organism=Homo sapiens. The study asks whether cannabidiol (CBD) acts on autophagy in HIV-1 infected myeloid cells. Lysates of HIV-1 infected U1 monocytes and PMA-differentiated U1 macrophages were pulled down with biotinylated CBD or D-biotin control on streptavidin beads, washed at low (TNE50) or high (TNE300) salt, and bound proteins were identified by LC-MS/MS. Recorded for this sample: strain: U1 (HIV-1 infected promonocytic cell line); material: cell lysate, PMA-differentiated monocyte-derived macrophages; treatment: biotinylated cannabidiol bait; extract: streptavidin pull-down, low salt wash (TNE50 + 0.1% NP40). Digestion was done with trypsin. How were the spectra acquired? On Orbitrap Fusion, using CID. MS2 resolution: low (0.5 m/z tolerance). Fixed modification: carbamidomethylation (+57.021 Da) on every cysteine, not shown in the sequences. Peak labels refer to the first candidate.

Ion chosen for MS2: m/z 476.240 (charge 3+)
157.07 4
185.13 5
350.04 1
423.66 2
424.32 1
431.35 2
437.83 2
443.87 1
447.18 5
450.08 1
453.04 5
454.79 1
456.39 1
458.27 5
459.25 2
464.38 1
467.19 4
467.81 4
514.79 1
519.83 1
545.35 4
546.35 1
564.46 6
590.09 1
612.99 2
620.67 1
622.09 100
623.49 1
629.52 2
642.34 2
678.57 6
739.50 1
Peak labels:
y3 +HKY: 447.18
y9(2+): 564.46
y10(2+) +D: 622.09
y11(2+) +L: 678.57
b2 +AL: 185.13
a2: 157.07
Call: ALDVM(+15.99)VSTFHKY
Reliability: 0.99
PTMs: oxidation on M5
Elemental formula: C65H99N15O19S
Theoretical neutral mass: 1425.6962 Da
Intensity explained: 70%
Cleavages seen: 4 of 11
Taxon: Homo sapiens
Observed mass: 1425.698 Da
Peptide ends: one end was not made by the enzyme